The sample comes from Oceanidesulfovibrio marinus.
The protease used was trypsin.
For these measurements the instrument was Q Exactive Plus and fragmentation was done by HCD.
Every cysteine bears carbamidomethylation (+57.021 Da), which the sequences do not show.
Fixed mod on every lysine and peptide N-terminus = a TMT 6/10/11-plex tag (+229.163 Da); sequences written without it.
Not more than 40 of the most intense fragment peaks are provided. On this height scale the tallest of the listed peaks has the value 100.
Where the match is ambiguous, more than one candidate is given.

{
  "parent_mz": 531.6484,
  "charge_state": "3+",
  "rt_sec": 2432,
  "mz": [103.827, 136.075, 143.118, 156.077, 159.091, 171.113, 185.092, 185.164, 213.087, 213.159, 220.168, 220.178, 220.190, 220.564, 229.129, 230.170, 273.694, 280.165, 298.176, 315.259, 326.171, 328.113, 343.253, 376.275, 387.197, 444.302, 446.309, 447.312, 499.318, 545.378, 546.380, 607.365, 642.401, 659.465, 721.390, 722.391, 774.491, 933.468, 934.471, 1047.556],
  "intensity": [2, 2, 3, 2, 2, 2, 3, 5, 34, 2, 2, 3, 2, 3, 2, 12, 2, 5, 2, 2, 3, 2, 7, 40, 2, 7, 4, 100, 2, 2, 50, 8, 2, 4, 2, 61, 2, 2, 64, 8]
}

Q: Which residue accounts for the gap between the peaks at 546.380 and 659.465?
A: The interval measures 113.085 and matches leucine or isoleucine (L/I), residue mass 113.084.

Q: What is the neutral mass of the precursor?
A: Mass (neutral) 1591.923 Da, computed as (m/z − 1.00728) × 3.

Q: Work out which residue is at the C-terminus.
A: Lysine, i.e. K.

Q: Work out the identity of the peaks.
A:
- imm. Y, 136.075
- int(VA-CO), 143.118
- int(VA), 171.113
- int(DP-CO), 185.092
- int(IV-CO), 185.164
- int(DP), 213.087
- int(IV), 213.159
- cleaved tag, 230.170
- y3(2+), 273.694
- a1, 315.259
- int(PDI), 326.171
- int(DPD), 328.113
- b1, 343.253
- y1, 376.275
- b2, 444.302
- y2, 447.312
- y3, 546.380
- b3, 607.365
- y4, 659.465
- b4, 722.391
- y5, 774.491
- b6, 934.471
- b7, 1047.556

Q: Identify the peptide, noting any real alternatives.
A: LTYDPDIVAK
How sure: 0.99

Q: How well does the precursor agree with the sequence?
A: Calc. m/z 531.6482, error +0.4 ppm.

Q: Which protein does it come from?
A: Uncharacterized protein (E8L03_01090, A0ABX6NBP9), residues 68 to 77; number of other genes with the same peptide: 1.

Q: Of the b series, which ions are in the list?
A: b1, b2, b3, b4, b6 and b7.

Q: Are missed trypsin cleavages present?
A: Count: 0.